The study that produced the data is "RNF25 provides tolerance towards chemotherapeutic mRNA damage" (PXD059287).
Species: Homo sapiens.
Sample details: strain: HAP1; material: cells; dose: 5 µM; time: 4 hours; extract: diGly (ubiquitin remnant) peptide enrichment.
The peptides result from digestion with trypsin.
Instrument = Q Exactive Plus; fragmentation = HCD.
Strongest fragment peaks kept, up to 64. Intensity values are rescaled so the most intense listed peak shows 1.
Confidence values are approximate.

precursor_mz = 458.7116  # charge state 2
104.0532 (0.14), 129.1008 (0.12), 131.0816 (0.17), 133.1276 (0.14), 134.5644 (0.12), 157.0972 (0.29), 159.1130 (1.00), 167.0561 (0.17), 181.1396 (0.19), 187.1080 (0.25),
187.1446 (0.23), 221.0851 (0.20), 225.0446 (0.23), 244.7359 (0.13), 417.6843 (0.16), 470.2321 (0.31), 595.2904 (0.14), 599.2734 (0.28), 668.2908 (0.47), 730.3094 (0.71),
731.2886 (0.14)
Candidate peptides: {"SVMESSDR(+6.02)": "99%"}
Mods: a heavy SILAC label on R8
Monoisotopic mass: 915.4063 Da
Mass error: +2.5 ppm
Protein's organism: Homo sapiens
Measured neutral mass: 915.409 Da
Residues whose order the peaks leave open: S1-V2, S5-D7
Annotated peaks: 159.1130 [a2], 730.3094 [y6], 470.2321 [y4], 599.2734 [y5], 187.1080 [b2], 181.1396 [y1], 104.0532 [imm M]